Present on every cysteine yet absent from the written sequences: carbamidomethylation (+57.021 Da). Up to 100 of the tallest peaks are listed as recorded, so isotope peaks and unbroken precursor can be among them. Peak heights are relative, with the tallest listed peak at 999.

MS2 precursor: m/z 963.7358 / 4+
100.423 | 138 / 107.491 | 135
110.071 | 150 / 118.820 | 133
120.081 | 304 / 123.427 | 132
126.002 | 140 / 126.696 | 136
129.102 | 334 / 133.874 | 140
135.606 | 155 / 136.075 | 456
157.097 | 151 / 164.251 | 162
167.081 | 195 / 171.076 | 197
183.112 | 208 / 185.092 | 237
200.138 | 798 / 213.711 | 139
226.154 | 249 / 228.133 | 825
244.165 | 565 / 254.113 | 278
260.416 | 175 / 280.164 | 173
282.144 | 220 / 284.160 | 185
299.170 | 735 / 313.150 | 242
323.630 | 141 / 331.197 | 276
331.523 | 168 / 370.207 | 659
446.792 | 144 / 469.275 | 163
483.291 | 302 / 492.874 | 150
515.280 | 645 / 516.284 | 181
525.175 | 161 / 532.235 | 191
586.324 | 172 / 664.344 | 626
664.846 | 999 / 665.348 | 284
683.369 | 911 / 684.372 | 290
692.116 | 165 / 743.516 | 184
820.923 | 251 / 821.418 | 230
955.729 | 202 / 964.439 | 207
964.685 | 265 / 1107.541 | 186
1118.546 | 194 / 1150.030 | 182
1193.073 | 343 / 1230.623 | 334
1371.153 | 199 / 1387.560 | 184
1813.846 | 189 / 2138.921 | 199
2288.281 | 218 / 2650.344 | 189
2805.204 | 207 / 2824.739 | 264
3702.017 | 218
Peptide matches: {"NLAAIVETTTVENIATNDRGEPQSPPSYSLPAPSSPK": "probable, 90%"}
Calculated mass: 3850.9225 Da; Precursor mass error: -2.2 ppm; Matched intensity: 56%; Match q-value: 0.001; Protein: Bm4962 (Bm4962, A0A0K0JGX1); Location: 16-52; Organism: Brugia malayi; Observed mass: 3850.914 Da; Residues the ladder does not order: N1-L2, V6-S24, P26-L30, P31-A32, P33-S34, P36-K37
Interpreted peaks: 129.102 [y1-H2O] | 136.075 [immonium Y] | 157.097 [y3-H2O++] | 167.081 [int(SP-H2O)] | 185.092 [int(SP)] | 200.138 [a2] | 226.154 [y2-H2O] | 228.133 [b2] | 244.165 [y2] | 282.144 [b3-NH3] | 299.170 [b3] | 313.150 [int(PQS)] | 331.197 [y3] | 370.207 [b4] | 483.291 [b5] | 515.280 [y5] | 516.284 [y5 M+1] | 532.235 [int(PPSYS)] | 664.344 [y13++] | 664.846 [y13++ M+1] | 665.348 [y13++ M+2] | 683.369 [y7] | 684.372 [y7 M+1] | 1230.623 [y12]

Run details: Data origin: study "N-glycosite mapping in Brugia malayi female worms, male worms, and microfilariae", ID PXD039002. Source species: Brugia malayi. The sample: material: whole worms; time: adult male; treatment: PNGase F deglycosylation in 18O water; extract: total tryptic peptides (no enrichment). Peptides were generated by digestion with trypsin. What were the spectra measured on? Q Exactive.